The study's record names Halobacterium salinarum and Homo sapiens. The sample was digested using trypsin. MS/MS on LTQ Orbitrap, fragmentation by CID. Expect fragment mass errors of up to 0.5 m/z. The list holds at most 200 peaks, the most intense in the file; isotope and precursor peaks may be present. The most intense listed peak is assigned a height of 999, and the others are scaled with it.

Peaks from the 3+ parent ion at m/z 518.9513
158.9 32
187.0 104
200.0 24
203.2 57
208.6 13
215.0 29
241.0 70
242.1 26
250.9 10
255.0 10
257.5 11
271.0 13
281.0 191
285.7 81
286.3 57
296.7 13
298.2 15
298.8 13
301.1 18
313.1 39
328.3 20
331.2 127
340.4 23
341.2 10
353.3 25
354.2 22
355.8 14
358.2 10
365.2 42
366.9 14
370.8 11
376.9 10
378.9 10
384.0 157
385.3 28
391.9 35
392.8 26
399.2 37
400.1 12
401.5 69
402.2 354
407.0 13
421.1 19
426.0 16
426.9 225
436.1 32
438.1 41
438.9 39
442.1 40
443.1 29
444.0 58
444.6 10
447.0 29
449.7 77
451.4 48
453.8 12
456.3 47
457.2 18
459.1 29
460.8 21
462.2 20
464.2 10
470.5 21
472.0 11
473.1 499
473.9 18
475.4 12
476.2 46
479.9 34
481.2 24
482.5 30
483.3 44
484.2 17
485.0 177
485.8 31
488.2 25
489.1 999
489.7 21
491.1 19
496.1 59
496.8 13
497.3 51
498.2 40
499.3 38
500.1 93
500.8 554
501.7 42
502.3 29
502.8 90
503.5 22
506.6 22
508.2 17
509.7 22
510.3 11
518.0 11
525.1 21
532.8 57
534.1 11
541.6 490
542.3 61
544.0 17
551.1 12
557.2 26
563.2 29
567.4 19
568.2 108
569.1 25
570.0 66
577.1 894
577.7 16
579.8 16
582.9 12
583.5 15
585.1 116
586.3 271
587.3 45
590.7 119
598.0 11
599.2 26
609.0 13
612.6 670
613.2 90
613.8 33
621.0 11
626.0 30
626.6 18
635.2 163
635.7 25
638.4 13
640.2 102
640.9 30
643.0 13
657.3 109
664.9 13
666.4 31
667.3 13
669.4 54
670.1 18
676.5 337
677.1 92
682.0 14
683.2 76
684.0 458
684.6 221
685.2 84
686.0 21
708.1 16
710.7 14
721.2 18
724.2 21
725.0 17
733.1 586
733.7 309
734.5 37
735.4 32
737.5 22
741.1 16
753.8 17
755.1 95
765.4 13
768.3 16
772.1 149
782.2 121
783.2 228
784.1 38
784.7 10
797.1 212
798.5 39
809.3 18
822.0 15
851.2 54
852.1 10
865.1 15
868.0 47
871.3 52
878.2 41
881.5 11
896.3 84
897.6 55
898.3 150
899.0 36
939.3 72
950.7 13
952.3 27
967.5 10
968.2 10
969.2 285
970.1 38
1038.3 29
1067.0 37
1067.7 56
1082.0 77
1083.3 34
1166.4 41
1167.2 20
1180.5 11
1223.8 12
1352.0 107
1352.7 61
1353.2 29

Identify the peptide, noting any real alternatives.
DAVLDAVVDAIAAQLA
Estimated probability: 99%

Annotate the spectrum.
{"577.1": "b12++", "612.6": "b13++", "733.1": "b15++", "473.1": "y5", "541.6": "b11++", "684.0": "b7", "402.2": "y4", "676.5": "b14++", "969.2": "b10", "586.3": "y6", "783.2": "b8", "485.0": "b10++", "384.0": "y4-H2O", "898.3": "b9", "772.1": "y8", "331.2": "y3", "585.1": "b6", "657.3": "y7", "568.2": "y6-H2O or b12-H2O++", "187.0": "b2", "640.2": "y7-NH3", "496.1": "b5-H2O", "871.3": "y9", "587.3": "y6 isotope", "784.1": "b8 isotope", "970.1": "b10 isotope", "158.9": "a2", "473.9": "y5 isotope"}

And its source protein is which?
S1 motif domain-containing protein (VNG_1511C, Q9HPR2, Halobacterium salinarum), residues 669 to 684.

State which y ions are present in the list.
y3, y4, y5, y6, y7, y8 and y9.

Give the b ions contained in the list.
b2, b6, b7, b8, b9, b10, b11, b12, b13, b14 and b15.

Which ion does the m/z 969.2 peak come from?
Ion: b10. m/z: 969.2. Corresponds to the first 10 residues (DAVLDAVVDA), charge 1+.